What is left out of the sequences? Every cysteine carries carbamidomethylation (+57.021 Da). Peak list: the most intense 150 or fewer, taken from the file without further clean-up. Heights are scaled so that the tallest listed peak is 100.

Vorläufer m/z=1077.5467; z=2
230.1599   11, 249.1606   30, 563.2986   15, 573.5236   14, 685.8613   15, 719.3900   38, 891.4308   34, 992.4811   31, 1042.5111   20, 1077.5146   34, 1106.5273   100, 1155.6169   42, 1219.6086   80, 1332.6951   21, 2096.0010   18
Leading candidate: IYASTTNALINTGDGVGM[Oxidation]ALR
Assignment confidence: very likely, 90%
Mods: oxidation on M18; Molecular formula: C91H152N26O32S; Calculated mass: 2153.0787 Da; Explained intensity: 78%; Backbone bonds with an ion: 7 of 20; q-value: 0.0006; Observed mass: 2153.079 Da; Order not fixed by the main ion series: I1-A8, G13-D14, G15-V16, G17-R21
Fragment annotation: 1106.5273 = y11, 1219.6086 = y12, 1155.6169 = y12-64, 719.3900 = y7, 891.4308 = y9, 992.4811 = y10, 249.1606 = a2, 1332.6951 = y13, 563.2986 = y5

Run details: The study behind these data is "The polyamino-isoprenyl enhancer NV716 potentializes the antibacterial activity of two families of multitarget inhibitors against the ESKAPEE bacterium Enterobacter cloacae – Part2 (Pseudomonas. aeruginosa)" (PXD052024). The material is from Pseudomonas aeruginosa BWHPSA046. Sample conditions: strain: PAO1; material: total cell lysate; extract: streptavidin enrichment of desthiobiotin-clicked proteins. The peptides come from proteins digested with trypsin. The spectra were recorded on Q Exactive Plus. Note that fragments of known charge are reported as if singly charged.